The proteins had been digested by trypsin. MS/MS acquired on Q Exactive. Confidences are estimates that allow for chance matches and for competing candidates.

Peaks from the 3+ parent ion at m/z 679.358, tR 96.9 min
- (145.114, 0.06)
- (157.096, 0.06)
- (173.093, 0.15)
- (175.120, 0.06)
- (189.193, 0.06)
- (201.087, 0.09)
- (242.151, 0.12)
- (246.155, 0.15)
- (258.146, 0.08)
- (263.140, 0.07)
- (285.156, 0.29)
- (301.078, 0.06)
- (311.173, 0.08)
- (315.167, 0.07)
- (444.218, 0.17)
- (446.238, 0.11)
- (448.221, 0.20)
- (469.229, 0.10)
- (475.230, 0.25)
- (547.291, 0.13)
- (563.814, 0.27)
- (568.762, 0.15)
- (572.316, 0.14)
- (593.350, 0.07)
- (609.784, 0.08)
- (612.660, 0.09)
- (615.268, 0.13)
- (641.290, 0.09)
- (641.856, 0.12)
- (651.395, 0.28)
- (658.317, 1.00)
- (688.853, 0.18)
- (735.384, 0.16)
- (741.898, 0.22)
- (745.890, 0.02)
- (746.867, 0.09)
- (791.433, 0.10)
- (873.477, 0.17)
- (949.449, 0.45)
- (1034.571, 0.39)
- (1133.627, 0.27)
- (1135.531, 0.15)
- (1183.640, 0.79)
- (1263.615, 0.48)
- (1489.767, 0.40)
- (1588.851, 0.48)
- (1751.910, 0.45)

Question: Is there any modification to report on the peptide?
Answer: Yes. Present: carbamylation on the N-terminus.

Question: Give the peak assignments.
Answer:
- 175.120: y(1)
- 246.155: y(2)
- 446.238: y(4)
- 658.317: y(6)
- 949.449: y(9)
- 475.230: y(9)++
- 1135.531: y(11)
- 1263.615: y(12)
- 688.853: y(13)++
- 1489.767: y(14)
- 1588.851: y(15)
- 1751.910: y(16)
- 157.096: b(1)
- 285.156: b(2)
- 448.221: b(3)
- 547.291: b(4)
- 641.290: y(6)-NH3
- 173.093: internal AE-CO
- 201.087: internal AE
- 263.140: internal YV
- 315.167: internal KGE

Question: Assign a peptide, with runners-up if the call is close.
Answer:
1) (+43.01)-IQYVLLKGEPGHPDAEAR, very likely, 85%
2) other, long shot, 15%

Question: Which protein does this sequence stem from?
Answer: D-galactose/methyl-galactoside binding periplasmic protein MglB (mglB, P23905, Salmonella typhimurium), residues 164 to 181; number of other genes with the same peptide: 5.